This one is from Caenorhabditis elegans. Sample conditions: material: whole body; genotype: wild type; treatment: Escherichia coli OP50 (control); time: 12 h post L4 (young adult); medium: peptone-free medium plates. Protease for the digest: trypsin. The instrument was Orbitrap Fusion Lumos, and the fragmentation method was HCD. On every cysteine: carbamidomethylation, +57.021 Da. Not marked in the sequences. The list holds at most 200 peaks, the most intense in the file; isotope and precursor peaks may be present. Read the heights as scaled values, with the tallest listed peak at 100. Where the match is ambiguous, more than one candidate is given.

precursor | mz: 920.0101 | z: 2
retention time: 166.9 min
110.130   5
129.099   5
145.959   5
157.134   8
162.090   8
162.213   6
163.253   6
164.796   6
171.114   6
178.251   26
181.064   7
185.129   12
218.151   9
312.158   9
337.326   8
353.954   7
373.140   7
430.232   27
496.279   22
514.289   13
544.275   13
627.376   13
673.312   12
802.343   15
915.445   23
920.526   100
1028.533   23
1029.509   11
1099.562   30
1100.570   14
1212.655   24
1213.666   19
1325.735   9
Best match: AIVETIIAIIEENPDAK
How sure: near certain
Runners-up: -
Modifications: none | Calculated mass: 1838.0037 Da | Precursor error: +1.1 ppm | Explained intensity: 53% | From protein: Probable coatomer subunit gamma (copg-1, Q22498) | Position in protein: 411-427 | Taxon: Caenorhabditis elegans | Precursor neutral mass: 1838.006 Da | Residues the ladder does not order: A1-I2, V3-T5, I10-E11, P14-D15, A16-K17
Matched peaks: 218.151 y(2), 430.232 y(4), 544.275 y(5), 673.312 y(6), 915.445 y(8), 1028.533 y(9), 1099.562 y(10), 1212.655 y(11), 1325.735 y(12), 185.129 b(2), 514.289 b(5), 627.376 b(6), 496.279 b(5)-H2O, 157.134 a(2), 1100.570 y(10) M+1, 1213.666 y(11) M+1